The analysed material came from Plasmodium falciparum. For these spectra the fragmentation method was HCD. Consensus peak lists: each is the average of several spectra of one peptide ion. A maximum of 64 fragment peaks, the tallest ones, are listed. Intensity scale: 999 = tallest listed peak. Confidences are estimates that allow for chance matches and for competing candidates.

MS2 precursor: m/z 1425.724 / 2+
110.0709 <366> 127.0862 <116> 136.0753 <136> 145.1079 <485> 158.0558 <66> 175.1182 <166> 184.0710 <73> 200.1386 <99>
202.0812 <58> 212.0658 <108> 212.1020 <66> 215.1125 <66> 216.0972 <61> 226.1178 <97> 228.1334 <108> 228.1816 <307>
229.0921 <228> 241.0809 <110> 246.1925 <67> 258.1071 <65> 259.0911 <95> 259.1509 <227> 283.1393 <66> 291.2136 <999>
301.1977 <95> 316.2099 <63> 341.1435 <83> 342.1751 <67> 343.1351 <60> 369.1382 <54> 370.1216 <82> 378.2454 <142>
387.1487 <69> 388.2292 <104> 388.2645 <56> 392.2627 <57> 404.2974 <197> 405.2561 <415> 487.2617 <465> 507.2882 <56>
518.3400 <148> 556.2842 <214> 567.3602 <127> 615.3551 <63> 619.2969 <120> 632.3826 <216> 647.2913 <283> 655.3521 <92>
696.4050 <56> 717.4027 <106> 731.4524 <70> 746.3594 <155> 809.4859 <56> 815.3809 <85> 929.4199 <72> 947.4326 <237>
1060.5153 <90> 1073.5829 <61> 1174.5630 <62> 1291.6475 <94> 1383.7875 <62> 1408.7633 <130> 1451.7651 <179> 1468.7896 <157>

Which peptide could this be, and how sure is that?
[iTRAQ4plex]-NLDC[Carbamidomethyl]VSNINYVNNINNNVNINK[iTRAQ4plex], very strong, 99%

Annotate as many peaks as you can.
291.2136 y1, 145.1079 cleaved tag, 487.2617 b3, 405.2561 y2, 647.2913 b4, 947.4326 b7, 229.0921 int(NN), 259.1509 b1, 632.3826 y4, 746.3594 b5, 518.3400 y3, 136.0753 immonium Y, 619.2969 a4, 228.1334 int(NI), 388.2292 y2-NH3, 200.1386 int(NI-CO), 1060.5153 b8, 815.3809 b6-H2O, 184.0710 int(SN-H2O), 929.4199 b7-H2O, 731.4524 y5, 342.1751 int(NIN), 615.3551 y4-NH3, 1174.5630 b9, 1073.5829 y8, 343.1351 int(NNN), 202.0812 int(SN)